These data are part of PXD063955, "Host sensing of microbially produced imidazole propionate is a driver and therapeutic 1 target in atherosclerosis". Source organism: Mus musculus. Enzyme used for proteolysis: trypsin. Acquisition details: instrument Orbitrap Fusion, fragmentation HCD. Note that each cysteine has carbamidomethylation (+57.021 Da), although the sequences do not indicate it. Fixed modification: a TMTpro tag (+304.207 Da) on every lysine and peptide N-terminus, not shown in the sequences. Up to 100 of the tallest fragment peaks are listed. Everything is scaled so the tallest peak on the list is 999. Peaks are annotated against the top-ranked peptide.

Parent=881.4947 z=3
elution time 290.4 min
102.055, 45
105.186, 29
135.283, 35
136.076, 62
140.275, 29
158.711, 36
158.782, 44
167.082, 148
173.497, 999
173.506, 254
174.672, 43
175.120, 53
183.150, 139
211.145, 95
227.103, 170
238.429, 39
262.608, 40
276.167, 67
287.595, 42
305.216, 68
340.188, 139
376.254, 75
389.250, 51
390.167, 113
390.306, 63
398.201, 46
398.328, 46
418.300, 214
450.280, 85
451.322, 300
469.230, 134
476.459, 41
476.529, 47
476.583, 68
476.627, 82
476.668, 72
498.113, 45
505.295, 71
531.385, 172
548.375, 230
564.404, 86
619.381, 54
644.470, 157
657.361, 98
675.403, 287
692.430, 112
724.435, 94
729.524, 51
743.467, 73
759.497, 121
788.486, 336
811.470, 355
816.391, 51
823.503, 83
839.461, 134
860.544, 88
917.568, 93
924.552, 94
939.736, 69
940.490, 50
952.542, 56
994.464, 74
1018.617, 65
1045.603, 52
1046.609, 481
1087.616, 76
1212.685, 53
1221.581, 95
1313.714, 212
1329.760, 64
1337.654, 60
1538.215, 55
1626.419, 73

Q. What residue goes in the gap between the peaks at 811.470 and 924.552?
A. The match is leucine or isoleucine (L/I): gap 113.082, residue mass 113.084.

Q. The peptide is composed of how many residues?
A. The peptide is 18 residues long.

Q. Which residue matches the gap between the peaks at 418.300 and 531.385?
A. Spacing 113.085 -> leucine or isoleucine (L/I), residue mass 113.084.

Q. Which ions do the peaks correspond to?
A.
451.322  y1
564.404  y2
724.435  y3
811.470  y4
924.552  y5
1087.616  y6
1313.714  y8
657.361  y8 2+
418.300  b1
531.385  b2
644.470  b3
759.497  b4
860.544  b5
917.568  b6
1046.609  b7
1329.760  b10
1212.685  b9-H2O
390.306  a1
1018.617  a7
390.167  int. PEY
102.055  imm E
136.076  imm Y
305.216  intact tag

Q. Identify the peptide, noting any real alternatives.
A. ILIDTGEPSVPEYISCLK [very strong, 99%]